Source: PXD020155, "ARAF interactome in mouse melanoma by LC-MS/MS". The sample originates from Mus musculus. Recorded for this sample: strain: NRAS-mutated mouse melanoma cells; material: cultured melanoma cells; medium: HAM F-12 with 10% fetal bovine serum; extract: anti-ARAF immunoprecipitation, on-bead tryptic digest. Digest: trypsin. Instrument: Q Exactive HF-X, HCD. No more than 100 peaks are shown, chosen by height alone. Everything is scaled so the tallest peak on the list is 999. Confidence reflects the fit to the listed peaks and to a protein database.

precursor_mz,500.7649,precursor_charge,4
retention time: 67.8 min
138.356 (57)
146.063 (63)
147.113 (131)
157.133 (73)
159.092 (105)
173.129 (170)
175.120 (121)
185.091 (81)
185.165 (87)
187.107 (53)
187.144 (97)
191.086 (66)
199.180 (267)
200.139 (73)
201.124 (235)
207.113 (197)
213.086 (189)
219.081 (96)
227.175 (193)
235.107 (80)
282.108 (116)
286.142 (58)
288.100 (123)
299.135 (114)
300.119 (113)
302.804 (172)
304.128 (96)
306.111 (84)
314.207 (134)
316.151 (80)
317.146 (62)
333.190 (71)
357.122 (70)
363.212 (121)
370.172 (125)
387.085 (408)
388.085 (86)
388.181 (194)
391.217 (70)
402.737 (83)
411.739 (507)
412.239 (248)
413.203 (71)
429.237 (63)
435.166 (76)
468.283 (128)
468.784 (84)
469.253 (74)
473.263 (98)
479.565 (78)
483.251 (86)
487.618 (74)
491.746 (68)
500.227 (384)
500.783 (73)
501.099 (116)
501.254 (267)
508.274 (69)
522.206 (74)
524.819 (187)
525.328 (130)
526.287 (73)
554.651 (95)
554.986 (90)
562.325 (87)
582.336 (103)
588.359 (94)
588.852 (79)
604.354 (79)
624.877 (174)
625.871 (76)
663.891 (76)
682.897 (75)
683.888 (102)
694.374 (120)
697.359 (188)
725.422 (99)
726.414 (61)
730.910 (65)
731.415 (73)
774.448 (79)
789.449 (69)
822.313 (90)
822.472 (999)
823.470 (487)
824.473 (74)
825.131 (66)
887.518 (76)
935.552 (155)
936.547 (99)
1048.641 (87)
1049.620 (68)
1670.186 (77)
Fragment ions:
y1 +K 147.113
y2 +W 333.190
y4 +RV 588.359
y5 +H 725.422
y5 2+ 363.212
y6 +P 822.472
y6 2+ 411.739
y7 +L 935.552
y7 2+ 468.283
y8 +L 1048.641
y8 2+ 524.819
y10 2+ +SL 624.877
y12 2+ +PD 730.910
y12 3+ 487.618
y13 2+ +S 774.448
b2 +MS 219.081
b3 +S 306.111
b3-H2O 288.100
b4-H2O 435.166
b5-H2O 522.206
a2 191.086
int(SPD-H2O) 282.108
int(SPD) 300.119
int(SLL) 314.207
int(DSL) 316.151
int(PHR) 391.217
int(PDSL) 413.203
int(PDSLL) 526.287
Imm-W 159.092
y6 2+ M+1 412.239
y7 2+ M+1 468.784
y12 2+ M+1 731.415
y6 M+1 823.470
y6 M+2 824.473
y7 M+1 936.547
Best candidate: MSSFSPDSLLLPHRVWK
Match confidence: near certain
Molecular formula: C92H142N24O24S
Calculated mass: 1999.0350 Da
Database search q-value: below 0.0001
Precursor neutral mass: 1999.030 Da
Residues the ladder does not order: M1-S2, P6-D7, S8-L9, R14-V15